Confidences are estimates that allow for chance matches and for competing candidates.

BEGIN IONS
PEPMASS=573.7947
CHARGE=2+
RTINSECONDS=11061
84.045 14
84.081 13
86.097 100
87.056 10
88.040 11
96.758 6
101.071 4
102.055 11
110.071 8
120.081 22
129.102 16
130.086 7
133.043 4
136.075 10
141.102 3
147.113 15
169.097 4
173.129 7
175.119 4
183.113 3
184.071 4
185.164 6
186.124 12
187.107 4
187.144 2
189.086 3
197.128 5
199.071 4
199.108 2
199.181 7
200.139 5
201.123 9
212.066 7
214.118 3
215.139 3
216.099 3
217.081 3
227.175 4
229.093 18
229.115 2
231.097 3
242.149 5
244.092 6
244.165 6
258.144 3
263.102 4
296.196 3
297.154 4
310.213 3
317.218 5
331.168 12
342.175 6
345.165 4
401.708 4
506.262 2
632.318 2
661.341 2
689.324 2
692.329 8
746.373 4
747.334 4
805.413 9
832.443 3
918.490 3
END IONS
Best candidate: NNILADMVEK
Posterior probability: 99%
PTMs: none
Molecular formula: C48H83N13O17S
Calculated monoisotopic mass: 1145.5751 Da
Precursor error: -0.2 ppm
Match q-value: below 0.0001
Protein: TIR domain-containing protein (TRIADDRAFT_62327, B3SDH1)
Stretches of unproven order: A5-D6, M7-E9
Fragment annotation: imm E-H2O 84.045, imm K-NH3 84.081, imm L/I 86.097, a1 87.056, imm D 88.040, imm E 102.055, y1-H2O 129.102, y1-NH3 130.086, y1 147.113, b2-NH3 212.066, b2 229.093, y2-H2O 258.144, b3 342.175, y4 506.262, y6 692.329, y7 805.413, y8 918.490

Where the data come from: Material from Trichoplax sp. H2 was analysed. Conditions of this sample: material: whole animals. Peptides were generated by digestion with trypsin. For these measurements the instrument was Q Exactive and fragmentation was done by HCD.